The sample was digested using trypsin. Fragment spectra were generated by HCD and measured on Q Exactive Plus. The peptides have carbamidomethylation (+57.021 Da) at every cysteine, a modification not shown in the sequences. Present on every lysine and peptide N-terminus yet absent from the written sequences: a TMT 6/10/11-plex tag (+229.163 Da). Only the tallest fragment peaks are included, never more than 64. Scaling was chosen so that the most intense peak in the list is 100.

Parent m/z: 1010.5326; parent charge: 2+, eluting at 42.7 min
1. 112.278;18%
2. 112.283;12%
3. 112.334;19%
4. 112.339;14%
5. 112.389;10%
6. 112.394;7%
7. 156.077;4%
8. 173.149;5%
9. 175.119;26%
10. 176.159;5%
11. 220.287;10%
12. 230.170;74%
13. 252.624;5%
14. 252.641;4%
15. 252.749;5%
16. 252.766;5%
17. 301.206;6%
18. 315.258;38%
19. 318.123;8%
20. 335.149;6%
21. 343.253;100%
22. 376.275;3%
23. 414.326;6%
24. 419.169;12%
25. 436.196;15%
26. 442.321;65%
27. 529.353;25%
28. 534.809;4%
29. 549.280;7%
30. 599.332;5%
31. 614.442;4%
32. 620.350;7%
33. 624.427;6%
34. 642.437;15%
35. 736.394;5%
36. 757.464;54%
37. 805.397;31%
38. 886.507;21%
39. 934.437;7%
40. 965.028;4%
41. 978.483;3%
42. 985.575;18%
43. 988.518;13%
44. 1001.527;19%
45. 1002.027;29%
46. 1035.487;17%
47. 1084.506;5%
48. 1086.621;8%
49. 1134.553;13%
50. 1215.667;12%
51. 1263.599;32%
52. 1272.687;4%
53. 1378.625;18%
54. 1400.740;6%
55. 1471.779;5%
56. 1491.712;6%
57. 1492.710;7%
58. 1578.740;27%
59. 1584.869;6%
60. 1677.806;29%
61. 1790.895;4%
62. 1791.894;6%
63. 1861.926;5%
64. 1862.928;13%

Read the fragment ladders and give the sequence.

With a charge of 2+, the precursor at m/z 1010.5326 amounts to 2019.051 Da as a neutral molecule.

Reading from the C-terminal end, the y series starts at water plus a proton (19.018):
y1 175.119: +156.101 = R
y2 335.149: +160.030 = C(+57.02)
y3 436.196: +101.047 = T
y4 549.280: +113.084 = L/I
y? 805.397: +256.117 = possibly Q + Q
y? 934.437: +129.040 = E
y? 1035.487: +101.050 = T
y? 1134.553: +99.066 = V
y? 1263.599: +129.046 = E
y? 1378.625: +115.026 = D
y? 1491.712: +113.087 = L/I
y? 1578.740: +87.028 = S
y? 1677.806: +99.066 = V
Mass difference, last y ion to MH+: 342.25 = L/I with the terminal +229.16

With a proton (1.007) as the starting point, the b ladder from the N-terminus reads:
b1 343.253: +342.246 = L/I with the terminal +229.16
b2 442.321: +99.068 = V
b3 529.353: +87.032 = S
b4 642.437: +113.084 = L/I
b5 757.464: +115.027 = D
b6 886.507: +129.043 = E
b7 985.575: +99.068 = V
b8 1086.621: +101.046 = T
b9 1215.667: +129.046 = E
b10 1272.687: +57.020 = G
b11 1400.740: +128.053 = Q
b12 1471.779: +71.039 = A
b13 1584.869: +113.090 = L/I
Subtract the last b ion from the whole peptide (MH+, less water): 417.18 = a stretch that the mass alone does not identify

The peptide comes out as IVSLDEVTEGQAITCR, calculated mass 2019.051 Da. The ladders do not distinguish L from I.

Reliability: very strong
What each peak is:
175.119	y1 +R
335.149	y2 +C
436.196	y3 +T
549.280	y4 +I
805.397	y7 +GQA
934.437	y8 +E
1035.487	y9 +T
1134.553	y10 +V
1263.599	y11 +E
1378.625	y12 +D
1491.712	y13 +L
1578.740	y14 +S
1677.806	y15 +V
343.253	b1 +I
442.321	b2 +V
529.353	b3 +S
642.437	b4 +L
757.464	b5 +D
886.507	b6 +E
985.575	b7 +V
1086.621	b8 +T
1215.667	b9 +E
1272.687	b10 +G
1400.740	b11 +Q
1471.779	b12 +A
1584.869	b13 +I
318.123	y2-NH3
419.169	y3-NH3
624.427	b4-H2O
315.258	a1
414.326	a2
614.442	a4
1001.527	prec-H2O(2+)
230.170	cleaved tag
1002.027	prec-H2O(2+) isotope
1492.710	y13 isotope